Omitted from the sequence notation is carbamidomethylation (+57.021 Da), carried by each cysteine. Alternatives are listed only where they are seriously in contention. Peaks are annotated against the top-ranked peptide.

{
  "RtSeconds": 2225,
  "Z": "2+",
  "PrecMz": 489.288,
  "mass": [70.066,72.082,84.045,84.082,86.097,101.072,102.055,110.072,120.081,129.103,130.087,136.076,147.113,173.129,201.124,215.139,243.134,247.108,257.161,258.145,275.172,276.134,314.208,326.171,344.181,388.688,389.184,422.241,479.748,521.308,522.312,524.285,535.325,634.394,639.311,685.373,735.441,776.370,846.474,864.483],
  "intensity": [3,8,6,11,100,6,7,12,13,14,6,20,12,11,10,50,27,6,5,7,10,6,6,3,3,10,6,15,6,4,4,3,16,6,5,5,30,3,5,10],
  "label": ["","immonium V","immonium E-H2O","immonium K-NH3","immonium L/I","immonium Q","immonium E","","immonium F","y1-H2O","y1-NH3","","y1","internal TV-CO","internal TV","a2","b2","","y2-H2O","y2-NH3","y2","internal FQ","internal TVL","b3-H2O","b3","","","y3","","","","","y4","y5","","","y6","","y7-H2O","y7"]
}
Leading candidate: LETVLFQK
Confidence: 99%
Modifications: none
Calculated mass: 976.5593 Da
Protein: Glycine--tRNA ligase beta subunit (glyS, Q7MB99)
Location: 349-356
Taxon: Photorhabdus laumondii
Neutral mass: 976.561 Da

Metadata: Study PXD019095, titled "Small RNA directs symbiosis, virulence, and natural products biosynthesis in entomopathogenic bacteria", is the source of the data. The sample material stems from Photorhabdus laumondii. The peptides come from proteins digested with trypsin. Which instrument? Q Exactive.